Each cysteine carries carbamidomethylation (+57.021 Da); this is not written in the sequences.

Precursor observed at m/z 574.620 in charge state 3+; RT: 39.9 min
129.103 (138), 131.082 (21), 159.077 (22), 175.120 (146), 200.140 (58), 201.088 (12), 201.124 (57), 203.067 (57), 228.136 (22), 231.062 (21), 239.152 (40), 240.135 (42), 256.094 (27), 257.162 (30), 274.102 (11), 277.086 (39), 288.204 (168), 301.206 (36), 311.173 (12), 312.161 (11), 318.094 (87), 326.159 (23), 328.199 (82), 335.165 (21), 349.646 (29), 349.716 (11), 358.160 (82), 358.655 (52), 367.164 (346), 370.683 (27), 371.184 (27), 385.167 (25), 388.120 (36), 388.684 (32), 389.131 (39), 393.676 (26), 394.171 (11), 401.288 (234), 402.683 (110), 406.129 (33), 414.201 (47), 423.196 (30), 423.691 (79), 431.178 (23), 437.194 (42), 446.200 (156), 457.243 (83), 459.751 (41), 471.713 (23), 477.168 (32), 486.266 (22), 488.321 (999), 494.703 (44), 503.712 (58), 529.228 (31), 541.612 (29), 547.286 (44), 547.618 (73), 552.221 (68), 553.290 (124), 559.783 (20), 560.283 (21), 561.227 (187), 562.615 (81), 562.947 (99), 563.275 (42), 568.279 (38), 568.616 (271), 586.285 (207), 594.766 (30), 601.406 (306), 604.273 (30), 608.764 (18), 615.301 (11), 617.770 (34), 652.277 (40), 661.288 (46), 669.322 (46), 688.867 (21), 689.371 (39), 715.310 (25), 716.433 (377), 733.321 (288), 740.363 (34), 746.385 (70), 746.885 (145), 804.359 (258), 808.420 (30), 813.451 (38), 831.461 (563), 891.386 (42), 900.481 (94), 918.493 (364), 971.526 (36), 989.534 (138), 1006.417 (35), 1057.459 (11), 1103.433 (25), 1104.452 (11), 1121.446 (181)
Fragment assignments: y1 +R 175.120, y2 +I 288.204, y3 +L 401.288, y4 +S 488.321, y5 +L 601.406, y5++ 301.206, y6 +D 716.433, y7 +D 831.461, y8 +S 918.493, y8++ 459.751, y9 +A 989.534, b2 +KQ 257.162, b3 +A 328.199, b4 +E 457.243, b5 +E 586.285, b6 +M[Oxidation] 733.321, b6++ 367.164, b7 +A 804.359, b7++ 402.683, b8 +S 891.386, b8++ 446.200, b9 +D 1006.417, b9++ 503.712, b10 +D 1121.446, b10++ 561.227, b11++ +L 617.770, b12++ +S 661.288, y6-H2O++ 349.716, y7-H2O 813.451, y8-H2O 900.481, y9-H2O 971.526, y9-H2O++ 486.266, y10-H2O++ 559.783, b2-H2O 239.152, b2-NH3 240.135, b3-NH3 311.173, b5-H2O 568.279, b6-CH4SO 669.322, b6-H2O 715.310, b6-H2O++ 358.160, b6-NH3++ 358.655, b7-CH4SO 740.363, b7-H2O++ 393.676, b7-NH3++ 394.171, b8-H2O++ 437.194, b9-H2O++ 494.703, b10-H2O 1103.433, b10-H2O++ 552.221, b11-H2O++ 608.764, b12-H2O++ 652.277, prec-CH4SO+++ 553.290, prec-H2O+++ 568.616, internal-AS-CO 131.082, internal-AS 159.077, internal-AE 201.088, internal-LS 201.124, internal-SD 203.067, internal-DD 231.062, internal-ASD-H2O 256.094, internal-ASD 274.102, internal-EM[Oxidation] 277.086, internal-SDD 318.094, internal-EEM[Oxidation]-H2O 388.120, internal-ASDD 389.131, internal-EEM[Oxidation] 406.129, internal-SDDL 431.178, internal-AEEM[Oxidation] 477.168, y10-H2O++ 13C 560.283
Assignment: KQAEEM[Oxidation]ASDDLSLIR
Match confidence: 0.99
PTMs: oxidation on M6 | Matched intensity: 84% | From protein: Baculoviral IAP repeat-containing protein 2 (BIRC2, Q13490) | Order taken from the database: K1-Q2

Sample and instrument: The sample derives from Homo sapiens. These are HCD spectra.